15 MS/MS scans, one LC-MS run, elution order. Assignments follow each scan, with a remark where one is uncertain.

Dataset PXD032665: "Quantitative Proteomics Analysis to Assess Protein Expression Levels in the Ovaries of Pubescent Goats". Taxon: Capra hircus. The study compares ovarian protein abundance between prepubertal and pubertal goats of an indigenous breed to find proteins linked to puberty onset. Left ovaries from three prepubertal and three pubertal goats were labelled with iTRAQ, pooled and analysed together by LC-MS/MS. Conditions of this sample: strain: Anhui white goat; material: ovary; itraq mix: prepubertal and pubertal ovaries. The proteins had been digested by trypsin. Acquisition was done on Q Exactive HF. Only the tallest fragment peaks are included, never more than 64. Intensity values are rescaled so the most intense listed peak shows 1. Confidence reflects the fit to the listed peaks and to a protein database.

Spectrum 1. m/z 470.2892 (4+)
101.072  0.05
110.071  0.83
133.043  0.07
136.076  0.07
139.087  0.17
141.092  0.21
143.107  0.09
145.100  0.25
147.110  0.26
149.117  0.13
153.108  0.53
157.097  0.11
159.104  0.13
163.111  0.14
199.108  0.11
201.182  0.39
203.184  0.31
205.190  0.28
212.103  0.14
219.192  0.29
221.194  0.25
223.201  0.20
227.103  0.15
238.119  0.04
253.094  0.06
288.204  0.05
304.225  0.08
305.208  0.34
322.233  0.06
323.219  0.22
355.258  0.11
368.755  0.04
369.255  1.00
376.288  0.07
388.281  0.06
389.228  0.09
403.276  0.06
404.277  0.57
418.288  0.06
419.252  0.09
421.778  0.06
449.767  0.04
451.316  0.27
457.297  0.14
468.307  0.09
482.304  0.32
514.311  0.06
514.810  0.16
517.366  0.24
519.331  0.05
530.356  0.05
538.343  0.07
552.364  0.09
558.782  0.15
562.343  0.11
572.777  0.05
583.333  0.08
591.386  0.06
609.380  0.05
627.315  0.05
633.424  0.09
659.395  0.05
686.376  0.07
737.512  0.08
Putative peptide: [+304.2054]-K[+304.2054]PEPNAVT[-18.0106]K[+304.2054] (50%)
Precursor neutral mass: 1877.128 Da
Peak annotations:
b1^2: 369.255
b3^2: 482.304
y1: 451.316
y3: 633.424
b1: 737.512
y6-NH3^2: 449.767

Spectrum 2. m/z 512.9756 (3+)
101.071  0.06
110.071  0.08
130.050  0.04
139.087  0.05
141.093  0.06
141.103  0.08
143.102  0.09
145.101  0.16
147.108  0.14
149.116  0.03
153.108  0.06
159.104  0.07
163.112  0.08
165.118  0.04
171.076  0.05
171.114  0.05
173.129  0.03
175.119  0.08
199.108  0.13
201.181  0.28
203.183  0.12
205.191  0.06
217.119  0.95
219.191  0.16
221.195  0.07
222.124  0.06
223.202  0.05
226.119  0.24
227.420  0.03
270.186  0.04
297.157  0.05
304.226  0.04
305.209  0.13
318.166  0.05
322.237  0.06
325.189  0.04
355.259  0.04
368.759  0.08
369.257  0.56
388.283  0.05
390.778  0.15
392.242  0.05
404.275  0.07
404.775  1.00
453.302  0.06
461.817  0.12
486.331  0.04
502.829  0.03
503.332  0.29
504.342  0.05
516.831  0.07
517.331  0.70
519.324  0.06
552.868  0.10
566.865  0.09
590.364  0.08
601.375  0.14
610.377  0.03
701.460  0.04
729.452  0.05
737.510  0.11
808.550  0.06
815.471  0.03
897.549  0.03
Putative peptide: [+304.2054]-K[+304.2054]APQVSTPT (99%)
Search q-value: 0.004 | Precursor neutral mass: 1535.905 Da
Peak annotations:
b2^2: 404.775
y2: 217.119
b4^2: 517.331
b1^2: 369.257
int PQ: 226.119
b6-H2O^2: 601.375
whole tag: 305.209
y2-H2O: 199.108
b1: 737.510
b5^2: 566.865
b3^2: 453.302
b2: 808.550
immonium Q: 101.071
y3: 318.166
b6^2: 610.377

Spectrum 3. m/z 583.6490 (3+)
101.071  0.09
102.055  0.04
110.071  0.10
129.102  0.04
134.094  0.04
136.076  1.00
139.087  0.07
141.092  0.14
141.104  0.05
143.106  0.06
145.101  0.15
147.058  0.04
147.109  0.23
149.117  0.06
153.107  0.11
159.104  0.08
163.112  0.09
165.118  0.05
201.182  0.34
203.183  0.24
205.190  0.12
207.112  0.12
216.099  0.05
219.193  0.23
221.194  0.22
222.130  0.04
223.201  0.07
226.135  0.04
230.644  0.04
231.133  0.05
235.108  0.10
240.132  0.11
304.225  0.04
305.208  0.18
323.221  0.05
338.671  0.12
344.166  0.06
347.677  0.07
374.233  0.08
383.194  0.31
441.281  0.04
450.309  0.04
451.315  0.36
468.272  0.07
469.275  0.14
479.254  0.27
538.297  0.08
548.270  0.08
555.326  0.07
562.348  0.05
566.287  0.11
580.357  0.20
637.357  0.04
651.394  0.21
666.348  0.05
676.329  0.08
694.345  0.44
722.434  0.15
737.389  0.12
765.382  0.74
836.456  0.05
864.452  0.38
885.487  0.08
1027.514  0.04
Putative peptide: [+304.2054]-C[+71.0371]SQAVYAAEK[+304.2054] (90%)
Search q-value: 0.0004 | Organism: Capra hircus | Precursor neutral mass: 1747.925 Da
Peak annotations:
immonium Y: 136.076
b4: 765.382
b3: 694.345
b5: 864.452
y1: 451.315
b1: 479.254
y3: 651.394
y2: 580.357
y4: 722.434
int YA-CO: 207.112
a4: 737.389
b2: 566.287
int YA: 235.108
immonium Q: 101.071
a2: 538.297
y5: 885.487
b3-H2O: 676.329
y2-H2O: 562.348
a5: 836.456
a3: 666.348
int SQ: 216.099
b6: 1027.514
immonium E: 102.055

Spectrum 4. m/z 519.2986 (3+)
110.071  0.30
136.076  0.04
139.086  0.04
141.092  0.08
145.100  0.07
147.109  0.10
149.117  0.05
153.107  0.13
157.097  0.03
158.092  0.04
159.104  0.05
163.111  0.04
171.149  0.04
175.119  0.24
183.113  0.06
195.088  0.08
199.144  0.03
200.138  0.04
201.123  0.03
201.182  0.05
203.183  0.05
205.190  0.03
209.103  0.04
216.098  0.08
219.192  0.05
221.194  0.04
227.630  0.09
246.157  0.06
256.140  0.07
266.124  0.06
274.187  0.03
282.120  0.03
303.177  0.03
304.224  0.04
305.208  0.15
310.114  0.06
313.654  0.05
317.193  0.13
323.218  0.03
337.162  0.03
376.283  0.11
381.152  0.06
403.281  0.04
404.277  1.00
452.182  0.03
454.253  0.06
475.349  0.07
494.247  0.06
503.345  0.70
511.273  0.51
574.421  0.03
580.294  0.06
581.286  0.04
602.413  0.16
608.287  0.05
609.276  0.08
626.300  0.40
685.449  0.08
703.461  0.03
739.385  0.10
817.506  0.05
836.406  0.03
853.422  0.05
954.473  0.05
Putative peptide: [+304.2054]-VVVTNLN[+0.9840]GHAAR (99%)
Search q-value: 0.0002 | Organism: Capra hircus | Precursor neutral mass: 1554.874 Da
Peak annotations:
b1: 404.277
b2: 503.345
y5: 511.273
y6: 626.300
immonium H: 110.071
y1: 175.119
b3: 602.413
y3: 317.193
a1: 376.283
y7: 739.385
y4^2: 227.630
y6-NH3: 609.276
int GH: 195.088
int TN: 216.098
b4-H2O: 685.449
a2: 475.349
y5^2: 256.140
int GHA: 266.124
y4: 454.253
int N[+0.9840]GHA: 381.152
int VT-H2O: 183.113
y2: 246.157
int N[+0.9840]GH: 310.114
y5-NH3: 494.247
y9: 954.473
y6^2: 313.654
y8: 853.422
b5: 817.506
int HA: 209.103
int VV-CO: 171.149
y1-NH3: 158.092
a3: 574.421
b4: 703.461
int GHAA: 337.162
int VV: 199.144
int VT: 201.123
y8-NH3: 836.406

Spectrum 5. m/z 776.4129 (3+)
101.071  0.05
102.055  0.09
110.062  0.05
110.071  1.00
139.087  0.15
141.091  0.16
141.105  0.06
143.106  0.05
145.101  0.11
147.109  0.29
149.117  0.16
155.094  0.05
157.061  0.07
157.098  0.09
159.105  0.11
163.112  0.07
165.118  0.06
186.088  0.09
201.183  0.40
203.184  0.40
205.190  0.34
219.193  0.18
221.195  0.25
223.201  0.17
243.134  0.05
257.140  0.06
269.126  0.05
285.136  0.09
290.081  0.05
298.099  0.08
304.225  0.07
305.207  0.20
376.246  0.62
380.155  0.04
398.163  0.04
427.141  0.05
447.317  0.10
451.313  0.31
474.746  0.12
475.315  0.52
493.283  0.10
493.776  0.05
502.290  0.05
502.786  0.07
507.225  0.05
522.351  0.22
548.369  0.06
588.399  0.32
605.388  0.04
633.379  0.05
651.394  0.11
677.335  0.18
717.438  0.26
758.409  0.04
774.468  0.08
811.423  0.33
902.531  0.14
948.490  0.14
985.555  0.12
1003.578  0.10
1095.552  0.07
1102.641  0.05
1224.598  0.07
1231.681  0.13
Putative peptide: [+304.2054]-AVIEGQTVEFHC[+57.0215]EAK[+304.2054] isolated at M+1 (99%)
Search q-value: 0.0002 | Precursor neutral mass: 2326.217 Da (M+1 peak)
Peak annotations:
immonium H: 110.071
b1: 376.246
b2: 475.315
y4: 811.423
b3: 588.399
y1: 451.313
b4: 717.438
y2: 522.351
b6: 902.531
y5: 948.490
b9: 1231.681
b7-H2O: 985.555
y5^2: 474.746
y3: 651.394
b7: 1003.578
a2: 447.317
int FH: 285.136
int GQ: 186.088
immonium E: 102.055
b5: 774.468
y7: 1224.598
y6: 1095.552
int FH-CO: 257.140
int IE: 243.134
b8: 1102.641
int HC[+57.0215]E: 427.141
int C[+57.0215]E: 290.081
immonium Q: 101.071
y3-H2O: 633.379
b11^2: 758.409

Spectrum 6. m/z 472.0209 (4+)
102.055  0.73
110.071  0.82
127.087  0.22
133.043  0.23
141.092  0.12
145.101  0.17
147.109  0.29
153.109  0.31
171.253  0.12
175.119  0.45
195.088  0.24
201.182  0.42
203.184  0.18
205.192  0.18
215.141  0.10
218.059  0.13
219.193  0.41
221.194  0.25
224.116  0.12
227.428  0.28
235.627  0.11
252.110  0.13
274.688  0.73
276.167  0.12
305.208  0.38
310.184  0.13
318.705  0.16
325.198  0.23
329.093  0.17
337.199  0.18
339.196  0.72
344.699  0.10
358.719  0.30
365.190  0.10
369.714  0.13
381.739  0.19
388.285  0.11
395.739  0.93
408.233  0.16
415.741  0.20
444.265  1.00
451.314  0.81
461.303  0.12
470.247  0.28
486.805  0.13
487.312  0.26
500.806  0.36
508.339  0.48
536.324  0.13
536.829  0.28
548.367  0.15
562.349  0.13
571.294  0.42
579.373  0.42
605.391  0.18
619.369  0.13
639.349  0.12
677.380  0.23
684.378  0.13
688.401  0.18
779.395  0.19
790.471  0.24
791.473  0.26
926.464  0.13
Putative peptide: [+304.2054]-RSELPIAELTGHTR isolated at M+1 (99%)
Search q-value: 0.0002 | Precursor neutral mass: 1884.054 Da (M+1 peak)
Peak annotations:
b5^2: 444.265
b4^2: 395.739
immonium H: 110.071
immonium E: 102.055
b3^2: 339.196
y1: 175.119
y5: 571.294
b6^2: 500.806
b7^2 iso1: 536.829
y4: 470.247
b4 iso1: 791.473
b4: 790.471
b3: 677.380
b7^2: 536.324
y6: 684.378
y2: 276.167
y4^2: 235.627

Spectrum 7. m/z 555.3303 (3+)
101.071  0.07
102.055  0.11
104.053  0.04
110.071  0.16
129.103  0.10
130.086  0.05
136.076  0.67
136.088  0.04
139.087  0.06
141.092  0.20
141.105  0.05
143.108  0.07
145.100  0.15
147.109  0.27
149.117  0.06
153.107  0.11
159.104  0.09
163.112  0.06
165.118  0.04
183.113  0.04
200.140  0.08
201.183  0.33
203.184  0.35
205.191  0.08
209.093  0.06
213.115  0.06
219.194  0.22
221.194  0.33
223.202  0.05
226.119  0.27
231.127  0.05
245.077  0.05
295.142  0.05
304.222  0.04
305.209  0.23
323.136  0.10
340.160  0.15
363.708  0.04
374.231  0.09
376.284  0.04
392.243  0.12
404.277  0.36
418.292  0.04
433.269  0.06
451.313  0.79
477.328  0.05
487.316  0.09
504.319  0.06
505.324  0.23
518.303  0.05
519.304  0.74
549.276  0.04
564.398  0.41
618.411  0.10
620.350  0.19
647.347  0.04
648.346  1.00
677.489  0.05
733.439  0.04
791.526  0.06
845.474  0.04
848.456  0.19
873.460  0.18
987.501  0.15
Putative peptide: [+304.2054]-VDEPQNLIK[+304.2054] (99%)
Precursor neutral mass: 1662.969 Da
Peak annotations:
b3: 648.346
y1: 451.313
b2: 519.304
y2: 564.398
b1: 404.277
whole tag: 305.209
a3: 620.350
b5: 873.460
int PQN: 340.160
b6: 987.501
immonium E: 102.055
immonium Q: 101.071
y4: 791.526
y3: 677.489
a1: 376.284

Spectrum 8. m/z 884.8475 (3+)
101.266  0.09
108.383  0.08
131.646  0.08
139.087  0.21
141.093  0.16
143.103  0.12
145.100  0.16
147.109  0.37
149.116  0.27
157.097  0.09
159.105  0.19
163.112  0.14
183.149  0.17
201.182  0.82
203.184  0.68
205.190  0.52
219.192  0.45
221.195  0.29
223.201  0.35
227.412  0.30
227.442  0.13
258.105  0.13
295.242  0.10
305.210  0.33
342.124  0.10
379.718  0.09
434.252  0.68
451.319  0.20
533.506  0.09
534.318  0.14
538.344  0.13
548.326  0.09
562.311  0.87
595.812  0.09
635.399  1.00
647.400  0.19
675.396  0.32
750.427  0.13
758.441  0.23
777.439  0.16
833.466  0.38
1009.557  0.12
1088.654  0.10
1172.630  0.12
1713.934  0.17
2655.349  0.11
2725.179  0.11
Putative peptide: [+304.2054]-EQITGPLESPIK[+304.2054]DPSK[+304.2054] isolated at M+1 (99%)
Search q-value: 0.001 | Precursor neutral mass: 2651.521 Da (M+1 peak)
Peak annotations:
y3: 635.399
b2: 562.311
b1: 434.252
b5: 833.466
whole tag: 305.210
b3: 675.396
b4-H2O: 758.441
y1: 451.319
a3: 647.400
a2: 534.318
y4: 750.427
y2: 538.344
b8: 1172.630

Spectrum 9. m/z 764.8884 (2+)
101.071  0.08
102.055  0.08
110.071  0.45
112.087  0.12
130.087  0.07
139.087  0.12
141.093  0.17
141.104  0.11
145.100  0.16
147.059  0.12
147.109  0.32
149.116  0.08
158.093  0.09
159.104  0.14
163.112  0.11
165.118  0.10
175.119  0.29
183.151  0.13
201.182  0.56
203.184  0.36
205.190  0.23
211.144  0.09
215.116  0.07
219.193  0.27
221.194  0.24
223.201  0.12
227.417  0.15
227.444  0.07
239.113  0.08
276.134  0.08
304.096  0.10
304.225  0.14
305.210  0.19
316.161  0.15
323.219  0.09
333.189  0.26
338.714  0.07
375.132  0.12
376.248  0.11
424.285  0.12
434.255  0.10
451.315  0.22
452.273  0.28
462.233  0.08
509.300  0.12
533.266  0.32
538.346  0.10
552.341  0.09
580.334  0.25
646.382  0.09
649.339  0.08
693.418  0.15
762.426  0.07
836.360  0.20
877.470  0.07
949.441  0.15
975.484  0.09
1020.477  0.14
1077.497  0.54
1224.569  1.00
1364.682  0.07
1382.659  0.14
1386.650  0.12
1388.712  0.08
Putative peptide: [+304.2054]-FGALC[+71.0371]EAETGR (75%)
Precursor neutral mass: 1527.762 Da
Peak annotations:
y10: 1077.497
y5: 533.266
y1: 175.119
b1: 452.273
y3: 333.189
b3: 580.334
y7: 836.360
whole tag: 305.210
y8: 949.441
b4: 693.418
y3-NH3: 316.161
y9: 1020.477
immonium R-NH3: 112.087
int C[+71.0371]EA: 375.132
a1: 424.285
b2: 509.300
y1-NH3: 158.093
a3: 552.341
immonium E: 102.055
y4: 462.233
y2-NH3: 215.116

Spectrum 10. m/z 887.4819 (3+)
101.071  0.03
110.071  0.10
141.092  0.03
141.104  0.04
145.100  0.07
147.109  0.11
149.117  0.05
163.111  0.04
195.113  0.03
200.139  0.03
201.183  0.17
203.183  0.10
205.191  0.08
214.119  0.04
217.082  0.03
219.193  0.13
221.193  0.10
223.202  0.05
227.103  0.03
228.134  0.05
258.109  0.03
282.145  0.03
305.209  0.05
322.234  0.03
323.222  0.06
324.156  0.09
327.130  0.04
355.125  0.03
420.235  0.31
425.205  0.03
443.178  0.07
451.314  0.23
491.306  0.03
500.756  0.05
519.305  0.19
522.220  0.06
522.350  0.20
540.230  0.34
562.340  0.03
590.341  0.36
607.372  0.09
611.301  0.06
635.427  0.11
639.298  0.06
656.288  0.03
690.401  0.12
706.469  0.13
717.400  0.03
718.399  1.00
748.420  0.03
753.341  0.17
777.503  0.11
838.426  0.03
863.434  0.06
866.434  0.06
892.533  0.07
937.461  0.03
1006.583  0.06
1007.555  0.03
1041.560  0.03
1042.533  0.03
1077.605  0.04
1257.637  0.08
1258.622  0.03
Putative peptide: [+304.2054]-DVAQPPETDVNLANN[+0.9840]AALAK[+304.2054] (95%)
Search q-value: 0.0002 | Precursor neutral mass: 2659.424 Da
Peak annotations:
b4: 718.399
b3: 590.341
b1: 420.235
y1: 451.314
y2: 522.350
b2: 519.305
y4: 706.469
a4: 690.401
y3: 635.427
y5: 777.503
b9: 1257.637
y6: 892.533
int PPETDV: 639.298
y7: 1006.583
y14-NH3^2: 866.434
whole tag: 305.209
int NL: 228.134
int VN: 214.119
y8: 1077.605
a3: 562.340
a2: 491.306
int PETDVN: 656.288
int N[+0.9840]AA: 258.109
int NL-CO: 200.139
b7: 1041.560
int PP: 195.113
immonium Q: 101.071

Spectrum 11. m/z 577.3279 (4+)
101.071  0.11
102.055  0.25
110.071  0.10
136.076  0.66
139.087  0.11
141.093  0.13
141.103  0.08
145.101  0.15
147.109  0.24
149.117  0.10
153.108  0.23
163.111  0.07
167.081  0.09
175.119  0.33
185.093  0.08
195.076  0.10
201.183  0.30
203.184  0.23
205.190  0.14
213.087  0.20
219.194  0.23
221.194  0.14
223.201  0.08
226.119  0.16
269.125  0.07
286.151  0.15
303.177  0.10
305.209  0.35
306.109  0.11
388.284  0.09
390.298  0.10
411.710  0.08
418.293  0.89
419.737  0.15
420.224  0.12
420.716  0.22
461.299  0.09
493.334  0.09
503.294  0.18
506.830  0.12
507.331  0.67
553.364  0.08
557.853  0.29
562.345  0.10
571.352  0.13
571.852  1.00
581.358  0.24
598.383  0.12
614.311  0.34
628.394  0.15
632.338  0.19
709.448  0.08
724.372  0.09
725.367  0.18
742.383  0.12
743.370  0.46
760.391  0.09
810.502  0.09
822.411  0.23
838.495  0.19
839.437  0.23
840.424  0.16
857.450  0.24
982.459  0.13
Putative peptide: no reliable match
Precursor neutral mass: 2305.282 Da

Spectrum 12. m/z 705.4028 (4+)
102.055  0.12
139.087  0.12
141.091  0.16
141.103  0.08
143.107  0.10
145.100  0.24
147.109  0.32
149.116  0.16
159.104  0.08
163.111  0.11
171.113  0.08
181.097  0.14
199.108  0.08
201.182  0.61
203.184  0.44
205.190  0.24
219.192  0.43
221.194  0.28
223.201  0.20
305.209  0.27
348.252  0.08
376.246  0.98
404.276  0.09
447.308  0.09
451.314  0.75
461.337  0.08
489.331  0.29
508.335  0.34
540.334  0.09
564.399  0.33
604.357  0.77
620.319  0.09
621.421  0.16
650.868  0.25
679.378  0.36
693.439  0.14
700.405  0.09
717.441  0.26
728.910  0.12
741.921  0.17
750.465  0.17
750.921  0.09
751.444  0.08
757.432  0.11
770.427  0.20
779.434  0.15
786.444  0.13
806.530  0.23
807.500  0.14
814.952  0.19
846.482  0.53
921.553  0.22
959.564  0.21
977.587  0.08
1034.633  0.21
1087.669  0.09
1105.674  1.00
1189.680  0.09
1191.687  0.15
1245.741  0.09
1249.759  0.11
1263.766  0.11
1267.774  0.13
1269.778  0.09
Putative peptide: [+304.2054]-VK[+304.2054]GE[+57.0215]YDVTAPTLEGELK[+304.2054] (65%) or [+304.2054]-VK[+304.2054]GEYD[+57.0215]VTAPTLEGELK[+304.2054] (5%)
Same sequence; the site is what is uncertain.
Precursor neutral mass: 2817.582 Da
Peak annotations (first sequence):
y1: 451.314
b6^2: 679.378
y2: 564.399
whole tag: 305.209
b8-H2O^2: 770.427
b9^2: 814.952
y4: 750.465
b8^2: 779.434
y3: 693.439
immonium E: 102.055
b7^2: 728.910
b4^2: 540.334
b1: 404.276

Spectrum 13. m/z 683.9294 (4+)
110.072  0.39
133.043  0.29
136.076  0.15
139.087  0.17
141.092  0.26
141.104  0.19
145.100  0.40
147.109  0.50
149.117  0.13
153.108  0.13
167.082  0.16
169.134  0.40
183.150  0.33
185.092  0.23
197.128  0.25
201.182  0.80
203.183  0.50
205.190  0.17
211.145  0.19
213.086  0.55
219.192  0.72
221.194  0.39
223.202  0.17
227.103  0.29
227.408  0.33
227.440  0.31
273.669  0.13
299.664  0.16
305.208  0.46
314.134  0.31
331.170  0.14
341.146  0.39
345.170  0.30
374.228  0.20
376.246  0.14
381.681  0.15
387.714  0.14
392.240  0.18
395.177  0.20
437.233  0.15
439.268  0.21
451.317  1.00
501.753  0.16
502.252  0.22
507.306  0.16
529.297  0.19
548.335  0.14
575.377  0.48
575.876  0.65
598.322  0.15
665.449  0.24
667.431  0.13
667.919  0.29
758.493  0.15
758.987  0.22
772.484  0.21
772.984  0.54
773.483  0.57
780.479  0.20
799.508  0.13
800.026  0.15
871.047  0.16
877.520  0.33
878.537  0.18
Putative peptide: [+304.2054]-TTPLK[+304.2054]PSPLPVIPDTIK[+304.2054] isolated at M+3 (99%)
Organism: Capra hircus | Precursor neutral mass: 2731.688 Da (M+3 peak)
Peak annotations:
y1: 451.317
b5^2 iso1: 575.876
b9^2 iso2: 773.483
b9^2 iso1: 772.984
b5^2: 575.377
y5: 877.520
y3: 665.449
y5^2: 439.268
b9^2: 772.484
y4: 780.479
b2: 507.306

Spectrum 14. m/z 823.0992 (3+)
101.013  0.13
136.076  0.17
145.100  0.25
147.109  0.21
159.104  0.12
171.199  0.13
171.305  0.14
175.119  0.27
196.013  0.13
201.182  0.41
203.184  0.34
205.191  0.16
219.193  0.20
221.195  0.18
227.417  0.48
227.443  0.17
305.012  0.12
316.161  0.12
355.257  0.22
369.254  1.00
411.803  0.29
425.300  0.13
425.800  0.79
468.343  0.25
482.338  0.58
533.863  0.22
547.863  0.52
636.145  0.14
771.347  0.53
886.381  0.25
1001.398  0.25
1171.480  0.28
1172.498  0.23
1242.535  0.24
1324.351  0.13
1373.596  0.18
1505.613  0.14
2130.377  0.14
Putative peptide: [+304.2054]-K[+304.2054]LLMMAGIDDC[+71.0371]YTSAR (70%)
Precursor neutral mass: 2466.276 Da
Peak annotations:
b1^2: 369.254
b2^2: 425.800
b3^2: 482.338
y6: 771.347
b4^2: 547.863
y1: 175.119
y7: 886.381
y8: 1001.398
y11: 1242.535
y12: 1373.596
immonium Y: 136.076
y3-NH3: 316.161

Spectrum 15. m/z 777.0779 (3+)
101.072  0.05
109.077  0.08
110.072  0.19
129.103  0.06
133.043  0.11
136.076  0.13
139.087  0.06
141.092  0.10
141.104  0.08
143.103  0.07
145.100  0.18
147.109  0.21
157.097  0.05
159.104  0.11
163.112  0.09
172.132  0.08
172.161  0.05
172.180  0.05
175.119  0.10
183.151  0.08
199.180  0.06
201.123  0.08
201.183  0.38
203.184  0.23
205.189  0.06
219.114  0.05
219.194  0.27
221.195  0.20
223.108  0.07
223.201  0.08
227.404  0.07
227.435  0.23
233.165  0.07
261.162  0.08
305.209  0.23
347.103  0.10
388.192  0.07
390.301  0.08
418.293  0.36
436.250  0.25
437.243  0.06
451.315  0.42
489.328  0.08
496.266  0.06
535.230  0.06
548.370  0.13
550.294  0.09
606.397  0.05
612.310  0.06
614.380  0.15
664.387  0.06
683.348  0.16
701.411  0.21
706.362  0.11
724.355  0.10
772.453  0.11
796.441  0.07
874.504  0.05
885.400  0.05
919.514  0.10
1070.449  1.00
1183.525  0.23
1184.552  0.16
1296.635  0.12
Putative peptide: [+304.2054]-MNSSC[+57.0215]ADILLFASYK[+304.2054] isolated at M+1 (99%)
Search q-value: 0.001 | Precursor neutral mass: 2328.212 Da (M+1 peak)
Peak annotations:
b7: 1070.449
y1: 451.315
b1: 436.250
whole tag: 305.209
b8: 1183.525
y3: 701.411
y2: 614.380
immonium Y: 136.076
y4: 772.453
immonium C(cam): 133.043
b4: 724.355
y5: 919.514
int C[+57.0215]AD: 347.103
b2: 550.294